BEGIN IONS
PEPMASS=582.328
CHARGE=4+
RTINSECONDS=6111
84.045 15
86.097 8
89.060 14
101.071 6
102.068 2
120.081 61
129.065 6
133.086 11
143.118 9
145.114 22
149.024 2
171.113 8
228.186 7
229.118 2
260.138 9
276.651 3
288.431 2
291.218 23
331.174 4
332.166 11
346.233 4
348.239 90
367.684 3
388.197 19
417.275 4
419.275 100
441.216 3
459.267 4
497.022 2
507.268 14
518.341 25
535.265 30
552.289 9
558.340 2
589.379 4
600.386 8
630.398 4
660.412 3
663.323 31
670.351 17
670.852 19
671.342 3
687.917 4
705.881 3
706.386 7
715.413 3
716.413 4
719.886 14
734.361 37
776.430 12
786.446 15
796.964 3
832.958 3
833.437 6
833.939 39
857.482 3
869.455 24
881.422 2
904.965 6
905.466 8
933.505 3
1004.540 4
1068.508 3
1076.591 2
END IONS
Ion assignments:
y1: 291.218
y2: 348.239
y3: 419.275
y4: 518.341
y5: 589.379
y6: 660.412
y10(2+): 630.398
y11(2+): 687.917
y13(2+): 796.964
b1: 260.138
b2: 331.174
b3: 388.197
b4: 535.265
b5: 663.323
b6: 734.361
b7: 881.422
b10(2+): 670.351
b11(2+): 719.886
b12(2+): 776.430
b13(2+): 833.939
b14(2+): 869.455
b15(2+): 904.965
a4: 507.268
int. AG: 129.065
int. AV-28: 143.118
int. AV: 171.113
int. LD: 229.118
int. ADK[+144.1021]: 459.267
int. ADK[+144.1021]V: 558.340
int. DK[+144.1021]VL: 600.386
immonium Q-17: 84.045
immonium L/I: 86.097
immonium Q: 101.071
immonium F: 120.081
b10(2+) 13C: 670.852
b15(2+) 13C: 905.466
Candidates, best first: {"[+144.1021]-DAGFQAFADK[+144.1021]VLDAAVAGK[+144.1021]": "near certain, 99%"}
Elemental formula: C97[13C]9H168N25[15N]3O30; Matched intensity: 81%; Bond coverage: 18 of 18; Stretches of unproven order: none

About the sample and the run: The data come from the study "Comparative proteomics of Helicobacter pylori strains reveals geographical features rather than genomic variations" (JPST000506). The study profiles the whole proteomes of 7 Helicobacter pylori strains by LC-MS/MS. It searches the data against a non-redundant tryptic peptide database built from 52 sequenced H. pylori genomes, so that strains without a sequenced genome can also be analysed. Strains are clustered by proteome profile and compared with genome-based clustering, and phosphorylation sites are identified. The sample: organism: Helicobacter pylori. Peptides were produced with trypsin as the protease.